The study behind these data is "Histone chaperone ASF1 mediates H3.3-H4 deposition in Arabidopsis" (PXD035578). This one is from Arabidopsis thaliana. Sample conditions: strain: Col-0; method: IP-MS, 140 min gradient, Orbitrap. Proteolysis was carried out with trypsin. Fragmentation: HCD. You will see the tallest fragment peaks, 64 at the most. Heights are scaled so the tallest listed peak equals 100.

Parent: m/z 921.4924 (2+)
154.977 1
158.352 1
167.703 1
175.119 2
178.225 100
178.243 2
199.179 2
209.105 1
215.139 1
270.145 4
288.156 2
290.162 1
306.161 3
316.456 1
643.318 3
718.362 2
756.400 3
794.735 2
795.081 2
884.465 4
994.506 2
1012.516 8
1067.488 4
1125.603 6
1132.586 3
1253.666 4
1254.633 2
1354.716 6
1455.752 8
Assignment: SSIVTTQIQQLGTFYR (0.99)
Modified residues: none
Theoretical neutral mass: 1840.9683 Da
Mass error: +1.0 ppm
Intensity explained: 29%
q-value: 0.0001
Observed mass: 1840.970 Da
Stretches of unproven order: S1-I3, G12-Y15
Ion assignments: 175.119 -> y1 | 643.318 -> y5 | 756.400 -> y6 | 884.465 -> y7 | 1012.516 -> y8 | 1125.603 -> y9 | 1253.666 -> y10 | 1354.716 -> y11 | 1455.752 -> y12 | 288.156 -> b3 | 994.506 -> y8-H2O | 270.145 -> b3-H2O